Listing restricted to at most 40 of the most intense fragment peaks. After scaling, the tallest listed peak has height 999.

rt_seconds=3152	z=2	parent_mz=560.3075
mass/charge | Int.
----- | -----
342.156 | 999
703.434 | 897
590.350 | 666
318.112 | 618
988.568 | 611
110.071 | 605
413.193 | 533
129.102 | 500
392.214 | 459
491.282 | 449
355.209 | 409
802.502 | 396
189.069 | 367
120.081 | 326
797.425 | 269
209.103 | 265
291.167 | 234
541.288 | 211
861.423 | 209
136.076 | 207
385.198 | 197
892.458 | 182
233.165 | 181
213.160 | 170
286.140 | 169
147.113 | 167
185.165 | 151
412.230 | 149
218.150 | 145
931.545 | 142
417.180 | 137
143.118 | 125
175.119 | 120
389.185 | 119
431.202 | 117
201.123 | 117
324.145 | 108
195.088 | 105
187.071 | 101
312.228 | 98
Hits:
#1 MGEVIVVTSGK: firm, 99%
PTMs: none | Chemical formula: C48H86N12O16S | Intensity explained: 55% | Measured neutral mass: 1118.600 Da
Peak assignments: y1-H2O 129.102, y1 147.113, int. VI-CO 185.165, int. GE 187.071, b2 189.069, int. VT 201.123, int. VI 213.160, int. GEV 286.140, y3 291.167, int. VIV 312.228, b3 318.112, a4 389.185, y4 392.214, b4 417.180, y5 491.282, y6 590.350, y7 703.434, y8 802.502, y9 931.545, y10 988.568

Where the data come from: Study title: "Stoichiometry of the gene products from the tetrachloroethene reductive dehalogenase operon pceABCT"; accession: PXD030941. enzyme=trypsin. Data acquired on Orbitrap Exploris 480.